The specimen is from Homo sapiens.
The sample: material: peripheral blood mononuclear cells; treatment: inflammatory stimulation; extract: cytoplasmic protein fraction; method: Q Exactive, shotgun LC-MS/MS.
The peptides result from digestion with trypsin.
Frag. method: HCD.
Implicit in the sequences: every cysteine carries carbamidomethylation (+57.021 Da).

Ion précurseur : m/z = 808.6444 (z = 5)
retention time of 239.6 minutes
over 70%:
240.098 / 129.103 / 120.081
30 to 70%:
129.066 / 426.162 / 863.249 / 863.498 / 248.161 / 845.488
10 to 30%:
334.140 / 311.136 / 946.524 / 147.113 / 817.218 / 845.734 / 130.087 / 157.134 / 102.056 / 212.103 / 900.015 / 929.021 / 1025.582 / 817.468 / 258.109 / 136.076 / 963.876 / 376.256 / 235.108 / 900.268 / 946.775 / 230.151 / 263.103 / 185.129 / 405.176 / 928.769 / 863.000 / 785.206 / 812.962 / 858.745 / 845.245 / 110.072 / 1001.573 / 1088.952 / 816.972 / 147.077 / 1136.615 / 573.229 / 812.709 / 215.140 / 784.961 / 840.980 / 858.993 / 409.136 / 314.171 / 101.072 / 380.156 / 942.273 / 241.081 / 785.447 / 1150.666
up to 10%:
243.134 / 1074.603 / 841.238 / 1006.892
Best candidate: EQADFAIEALAKATYERMFRWLVLRINKALDKTK - uncertain, 60%; or something else - uncertain, 40%
Assignments: 240.098 (b2-H2O); 129.103 (y1-H2O); 120.081 (imm. F); 426.162 (b4-H2O); 248.161 (y2); 334.140 (internal-ADF); 311.136 (b3-H2O); 147.113 (y1); 130.087 (y1-NH3); 102.056 (a1); 258.109 (b2); 136.076 (imm. Y); 376.256 (y3); 230.151 (y2-H2O); 405.176 (internal-ADFA); 1088.952 (y27+++); 573.229 (b5-H2O); 314.171 (internal-AIE); 101.072 (imm. Q); 241.081 (b2-NH3)